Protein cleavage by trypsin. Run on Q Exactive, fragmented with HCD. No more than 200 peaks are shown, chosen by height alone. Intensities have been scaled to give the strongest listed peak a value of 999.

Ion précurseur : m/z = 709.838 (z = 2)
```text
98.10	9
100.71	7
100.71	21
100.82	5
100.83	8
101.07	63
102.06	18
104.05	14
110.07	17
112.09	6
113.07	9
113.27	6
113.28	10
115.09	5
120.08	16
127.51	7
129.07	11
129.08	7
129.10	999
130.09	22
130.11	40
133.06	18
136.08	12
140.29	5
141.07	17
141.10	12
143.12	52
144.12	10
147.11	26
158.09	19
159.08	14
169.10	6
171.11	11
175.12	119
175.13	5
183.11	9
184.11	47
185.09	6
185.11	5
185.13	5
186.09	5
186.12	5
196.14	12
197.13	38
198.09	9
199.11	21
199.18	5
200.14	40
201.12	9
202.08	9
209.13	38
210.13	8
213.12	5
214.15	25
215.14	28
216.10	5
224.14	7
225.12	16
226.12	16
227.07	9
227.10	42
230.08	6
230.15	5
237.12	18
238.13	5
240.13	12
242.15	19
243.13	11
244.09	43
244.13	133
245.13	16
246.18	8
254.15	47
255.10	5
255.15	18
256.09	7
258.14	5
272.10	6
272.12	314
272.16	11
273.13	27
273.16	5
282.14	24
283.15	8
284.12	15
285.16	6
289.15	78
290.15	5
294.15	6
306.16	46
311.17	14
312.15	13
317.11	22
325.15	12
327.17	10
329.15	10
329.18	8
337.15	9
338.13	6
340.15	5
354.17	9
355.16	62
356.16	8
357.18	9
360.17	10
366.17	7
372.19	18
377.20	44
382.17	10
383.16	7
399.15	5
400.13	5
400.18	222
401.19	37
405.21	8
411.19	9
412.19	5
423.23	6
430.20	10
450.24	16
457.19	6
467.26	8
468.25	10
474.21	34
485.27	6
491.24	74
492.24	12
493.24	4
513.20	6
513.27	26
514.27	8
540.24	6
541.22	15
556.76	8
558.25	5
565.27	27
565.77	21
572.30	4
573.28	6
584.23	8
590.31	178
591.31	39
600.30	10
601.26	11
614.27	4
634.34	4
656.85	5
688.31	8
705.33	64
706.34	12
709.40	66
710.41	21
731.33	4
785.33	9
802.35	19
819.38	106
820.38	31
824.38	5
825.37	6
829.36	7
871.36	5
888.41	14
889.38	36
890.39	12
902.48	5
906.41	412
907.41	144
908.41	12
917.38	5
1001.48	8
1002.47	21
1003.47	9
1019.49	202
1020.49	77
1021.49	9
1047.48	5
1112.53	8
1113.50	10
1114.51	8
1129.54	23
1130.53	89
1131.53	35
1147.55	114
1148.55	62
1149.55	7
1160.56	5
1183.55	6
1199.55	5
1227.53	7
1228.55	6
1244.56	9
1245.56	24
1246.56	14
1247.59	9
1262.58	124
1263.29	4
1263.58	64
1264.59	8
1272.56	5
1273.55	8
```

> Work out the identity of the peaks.
175.12 = y1; 306.16 = y2; 377.20 = y3; 491.24 = y4; 590.31 = y5; 705.33 = y6; 819.38 = y7; 906.41 = y8; 1019.49 = y9; 1147.55 = y10; 1262.58 = y11; 272.12 = b2; 400.18 = b3; 513.27 = b4; 600.30 = b5; 1244.56 = b11; 158.09 = y1-NH3; 360.17 = y3-NH3; 474.21 = y4-NH3; 573.28 = y5-NH3; 688.31 = y6-NH3; 802.35 = y7-NH3; 889.38 = y8-NH3; 1001.48 = y9-H2O; 1002.47 = y9-NH3; 1129.54 = y10-H2O; 1130.53 = y10-NH3; 565.27 = y10-H2O++; 1245.56 = y11-NH3; 382.17 = b3-H2O; 383.16 = b3-NH3; 1227.53 = b11-NH3; 129.10 = a1; 244.13 = a2; 372.19 = a3; 485.27 = a4; 183.11 = int(LS-H2O); 186.09 = int(NA); 201.12 = int(LS); 202.08 = int(SN); 214.15 = int(QL-CO); 216.10 = int(DQ-CO); 230.08 = int(ND); 242.15 = int(QL); 244.09 = int(DQ); 285.16 = int(VNA); 311.17 = int(QLS-H2O); 317.11 = int(SND); 329.15 = int(NDV); 329.18 = int(QLS); 357.18 = int(DQL); 430.20 = int(LSND); 101.07 = immonium Q; 104.05 = immonium M; 112.09 = immonium R-NH3; 130.11 = a1 iso1; 245.13 = a2 iso1; 273.13 = b2 iso1; 401.19 = b3 iso1; 492.24 = y4 iso1; 514.27 = b4 iso1; 565.77 = y10-H2O++ iso1; 591.31 = y5 iso1; 706.34 = y6 iso1; 820.38 = y7 iso1; 890.39 = y8-NH3 iso1; 907.41 = y8 iso1; 908.41 = y8 iso2; 1003.47 = y9-NH3 iso1; 1020.49 = y9 iso1; 1021.49 = y9 iso2; 1131.53 = y10-NH3 iso1; 1148.55 = y10 iso1; 1149.55 = y10 iso2; 1246.56 = y11-NH3 iso1; 1263.58 = y11 iso1; 1264.59 = y11 iso2

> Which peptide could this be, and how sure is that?
[Carbamidomethyl]-VDQLSNDVNAMR
Probability correct: 85%
Next best: anything else - 15%

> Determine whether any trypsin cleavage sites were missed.
Missed cleavages: none.

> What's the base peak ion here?
That peak, m/z 129.10, is a1: the first residue (V), charge 1+, minus CO.